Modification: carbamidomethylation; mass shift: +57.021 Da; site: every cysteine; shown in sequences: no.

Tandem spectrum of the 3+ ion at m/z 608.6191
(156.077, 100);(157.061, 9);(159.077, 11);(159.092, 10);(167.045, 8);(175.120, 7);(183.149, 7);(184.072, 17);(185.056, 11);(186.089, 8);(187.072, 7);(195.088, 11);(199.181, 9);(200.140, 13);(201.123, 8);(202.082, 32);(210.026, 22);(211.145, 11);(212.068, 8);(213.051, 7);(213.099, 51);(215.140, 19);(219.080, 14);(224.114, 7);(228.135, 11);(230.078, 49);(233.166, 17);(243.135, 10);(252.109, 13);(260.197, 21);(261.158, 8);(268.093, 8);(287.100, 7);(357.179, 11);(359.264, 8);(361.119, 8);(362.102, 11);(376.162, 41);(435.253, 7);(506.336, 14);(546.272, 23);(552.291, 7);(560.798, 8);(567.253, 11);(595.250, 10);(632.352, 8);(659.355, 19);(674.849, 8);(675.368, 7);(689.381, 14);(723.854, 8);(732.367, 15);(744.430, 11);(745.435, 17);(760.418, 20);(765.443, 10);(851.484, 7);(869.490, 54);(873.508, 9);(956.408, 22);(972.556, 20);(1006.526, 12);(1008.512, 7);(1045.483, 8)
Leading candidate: NDMDDINHPLIGIYGH
Conf.: 0.99
Modifications: none; Chemical formula: C79H118N22O26S; Monoisotopic mass: 1822.8308 Da; Error: +2.5 ppm; Cleavages seen: 10 of 15; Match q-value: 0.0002; Precursor neutral mass: 1822.835 Da; Peptide ends: one end was not made by the enzyme
Labelled peaks:
156.077,y1
213.099,y2
376.162,y3
546.272,y5
659.355,y6
869.490,y8
435.253,y8^2+
560.798,y10^2+
674.849,y12^2+
732.367,y13^2+
230.078,b2
361.119,b3
195.088,y2-18
552.291,y10-17^2+
723.854,y13-17^2+
212.068,b2-18
213.051,b2-17
202.082,a2
183.149,int PL-28
200.140,int IN-28
211.145,int PL
224.114,int NH-28
228.135,int IN
252.109,int NH
362.102,int DMD

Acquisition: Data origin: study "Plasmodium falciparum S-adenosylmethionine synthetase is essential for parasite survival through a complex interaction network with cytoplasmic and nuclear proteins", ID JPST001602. Conditions of this sample: organism: Plasmodium falciparum; strain: NF54; extract: streptavidin pull-down of biotinylated proteins; method: nanoLC-MS/MS Orbitrap Exploris 480 DDA positive mode. Proteins were cut into peptides with trypsin. Ions fragmented via HCD.